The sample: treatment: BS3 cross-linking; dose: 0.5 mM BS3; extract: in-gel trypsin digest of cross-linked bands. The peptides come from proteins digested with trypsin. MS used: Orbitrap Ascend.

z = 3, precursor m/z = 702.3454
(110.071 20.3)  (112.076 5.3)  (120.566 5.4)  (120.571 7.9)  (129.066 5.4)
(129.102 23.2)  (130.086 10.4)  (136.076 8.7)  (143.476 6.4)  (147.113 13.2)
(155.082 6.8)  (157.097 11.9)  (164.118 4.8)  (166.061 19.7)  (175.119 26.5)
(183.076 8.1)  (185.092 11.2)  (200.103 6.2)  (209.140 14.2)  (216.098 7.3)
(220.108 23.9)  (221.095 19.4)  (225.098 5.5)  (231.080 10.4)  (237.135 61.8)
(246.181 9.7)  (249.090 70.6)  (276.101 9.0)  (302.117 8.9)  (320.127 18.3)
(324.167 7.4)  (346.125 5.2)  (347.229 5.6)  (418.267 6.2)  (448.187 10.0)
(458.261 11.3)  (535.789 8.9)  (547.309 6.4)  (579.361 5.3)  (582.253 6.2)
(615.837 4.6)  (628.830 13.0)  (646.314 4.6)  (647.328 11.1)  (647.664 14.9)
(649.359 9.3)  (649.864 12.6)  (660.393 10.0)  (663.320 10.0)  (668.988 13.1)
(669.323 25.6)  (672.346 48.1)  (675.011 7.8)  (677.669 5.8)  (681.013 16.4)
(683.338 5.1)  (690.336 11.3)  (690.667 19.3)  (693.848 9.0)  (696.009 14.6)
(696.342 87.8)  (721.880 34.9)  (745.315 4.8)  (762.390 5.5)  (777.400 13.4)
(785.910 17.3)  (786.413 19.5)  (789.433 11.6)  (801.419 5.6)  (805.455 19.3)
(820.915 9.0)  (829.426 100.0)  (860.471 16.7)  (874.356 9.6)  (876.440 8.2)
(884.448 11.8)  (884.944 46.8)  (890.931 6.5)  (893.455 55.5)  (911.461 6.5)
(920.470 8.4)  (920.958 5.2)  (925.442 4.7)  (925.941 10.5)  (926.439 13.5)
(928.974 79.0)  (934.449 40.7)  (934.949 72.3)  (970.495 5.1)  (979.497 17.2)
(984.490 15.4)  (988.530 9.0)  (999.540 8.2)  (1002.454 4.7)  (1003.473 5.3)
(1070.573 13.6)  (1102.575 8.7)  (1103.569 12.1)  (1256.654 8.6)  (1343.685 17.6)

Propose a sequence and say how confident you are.
M[Oxidation]TAQSQVSWAH[Carbamidomethyl]PEYIKR, fairly confident

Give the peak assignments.
175.12 is y1, 579.36 is y4, 805.46 is y6, 999.54 is y7, 1070.57 is y8, 535.79 is y8++, 1256.65 is y9, 628.83 is y9++, 1343.69 is y10, 672.35 is y10++, 721.88 is y11++, 785.91 is y12++, 829.43 is y13++, 893.46 is y14++, 928.97 is y15++, 979.50 is y16++, 249.09 is b2, 320.13 is b3, 448.19 is b4, 777.40 is y12-NH3++, 820.92 is y13-NH3++, 884.45 is y14-H2O++, 884.94 is y14-NH3++, 970.50 is y16-H2O++, 185.09 is b2-CH4SO, 231.08 is b2-H2O, 302.12 is b3-H2O, 745.32 is b7-NH3, 221.10 is a2, 681.01 is p-CH4SO+++, 696.34 is p-H2O+++, 200.10 is internal AQ, 216.10 is internal QS, 110.07 is imm(H), 136.08 is imm(Y), 786.41 is y12++ iso1

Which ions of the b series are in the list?
b2, b3 and b4.

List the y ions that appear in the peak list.
y1, y4, y6, y7, y8, y9, y10, y11, y12, y13, y14, y15 and y16.

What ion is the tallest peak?
What appears at m/z 829.426 is y13++, namely the last 13 residues (SQVSWAHPEYIKR), charge 2+.